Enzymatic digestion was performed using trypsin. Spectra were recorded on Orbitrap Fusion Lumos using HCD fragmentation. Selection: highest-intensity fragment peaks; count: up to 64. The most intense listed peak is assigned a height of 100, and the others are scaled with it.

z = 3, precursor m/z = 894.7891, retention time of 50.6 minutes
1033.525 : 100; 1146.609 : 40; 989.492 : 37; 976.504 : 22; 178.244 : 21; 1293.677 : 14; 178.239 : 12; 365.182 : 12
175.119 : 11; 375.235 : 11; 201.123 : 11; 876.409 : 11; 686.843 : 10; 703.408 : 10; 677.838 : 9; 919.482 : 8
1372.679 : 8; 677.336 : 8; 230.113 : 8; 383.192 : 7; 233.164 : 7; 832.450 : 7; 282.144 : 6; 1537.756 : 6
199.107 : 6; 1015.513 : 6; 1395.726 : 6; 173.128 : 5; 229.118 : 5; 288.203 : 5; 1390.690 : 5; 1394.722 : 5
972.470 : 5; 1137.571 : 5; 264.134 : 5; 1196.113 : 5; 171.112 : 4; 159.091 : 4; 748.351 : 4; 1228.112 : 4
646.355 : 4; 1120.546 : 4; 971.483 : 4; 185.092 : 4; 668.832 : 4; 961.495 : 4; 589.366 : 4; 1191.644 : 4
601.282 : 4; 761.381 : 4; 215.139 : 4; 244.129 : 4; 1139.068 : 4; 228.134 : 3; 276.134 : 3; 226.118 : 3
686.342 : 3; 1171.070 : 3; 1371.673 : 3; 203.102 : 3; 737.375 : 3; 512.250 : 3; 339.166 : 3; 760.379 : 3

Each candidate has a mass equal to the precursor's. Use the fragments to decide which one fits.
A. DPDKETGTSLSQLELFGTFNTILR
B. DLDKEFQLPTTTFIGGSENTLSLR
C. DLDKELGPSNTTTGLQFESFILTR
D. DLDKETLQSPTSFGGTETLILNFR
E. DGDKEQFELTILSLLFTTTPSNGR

Pick B, DLDKEFQLPTTTFIGGSENTLSLR. Looking at matched b and y ions, we get 4 for A, 17 for B, 5 for C, 4 for D and 2 for E.

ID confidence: 0.99
Peak labels: 171.11 = internal IG, 175.12 = y1, 185.09 = internal TT-H2O, 199.11 = internal PT, 201.12 = a2, 203.10 = internal TT, 215.14 = internal TL, 228.13 = internal IGG, 229.12 = b2, 244.13 = internal DK, 276.13 = internal FQ, 288.20 = y2, 375.24 = y3, 589.37 = y5, 601.28 = b5, 686.34 = b12-H2O(2+), 703.41 = y6, 748.35 = b6, 832.45 = y7, 876.41 = b7, 919.48 = y8, 961.50 = a8, 971.48 = b8-H2O, 972.47 = b8-NH3, 976.50 = y9, 989.49 = b8, 1015.51 = y10-H2O, 1033.53 = y10, 1146.61 = y11, 1293.68 = y12, 1371.67 = b12-H2O, 1394.72 = y13, 1395.73 = y13 isotope